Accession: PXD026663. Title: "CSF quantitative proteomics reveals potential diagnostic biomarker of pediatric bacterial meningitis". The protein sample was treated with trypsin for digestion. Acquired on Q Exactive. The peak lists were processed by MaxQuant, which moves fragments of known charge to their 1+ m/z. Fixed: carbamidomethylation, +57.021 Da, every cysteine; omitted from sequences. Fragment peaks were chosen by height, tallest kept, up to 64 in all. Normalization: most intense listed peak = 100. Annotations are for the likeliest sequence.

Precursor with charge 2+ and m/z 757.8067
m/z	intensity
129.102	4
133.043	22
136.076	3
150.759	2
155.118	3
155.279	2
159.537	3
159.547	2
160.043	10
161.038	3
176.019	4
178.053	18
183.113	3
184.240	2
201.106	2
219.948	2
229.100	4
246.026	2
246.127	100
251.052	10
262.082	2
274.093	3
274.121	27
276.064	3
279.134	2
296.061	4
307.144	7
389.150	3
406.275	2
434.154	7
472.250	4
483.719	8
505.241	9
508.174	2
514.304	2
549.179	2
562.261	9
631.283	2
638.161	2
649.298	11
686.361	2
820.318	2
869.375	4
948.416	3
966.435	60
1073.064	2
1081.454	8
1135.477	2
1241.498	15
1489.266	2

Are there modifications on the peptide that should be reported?
No, nothing to report.

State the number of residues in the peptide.
Residues: 13.

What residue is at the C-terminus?
K (lysine).

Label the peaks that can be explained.
mz,ion
307.144,y2 +CK
505.241,y4 +PT
562.261,y5 +G
649.298,y6 +S
869.375,y8 +GY
966.435,y9 +P
483.719,y9++
1081.454,y10 +D
1241.498,y11 +C
274.121,b2 +CI
434.154,b3 +C
549.179,b4 +D
129.102,y1-H2O
631.283,y6-H2O
948.416,y9-H2O
133.043,a1
246.127,a2
276.064,internal CD
389.150,internal ICD
136.076,imm. Y

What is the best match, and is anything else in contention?
CICDPGYSGPTCK (99%)

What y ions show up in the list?
y2, y4, y5, y6, y8, y9, y10 and y11.

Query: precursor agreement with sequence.
Calculated m/z: 757.8073; error: -0.7 ppm.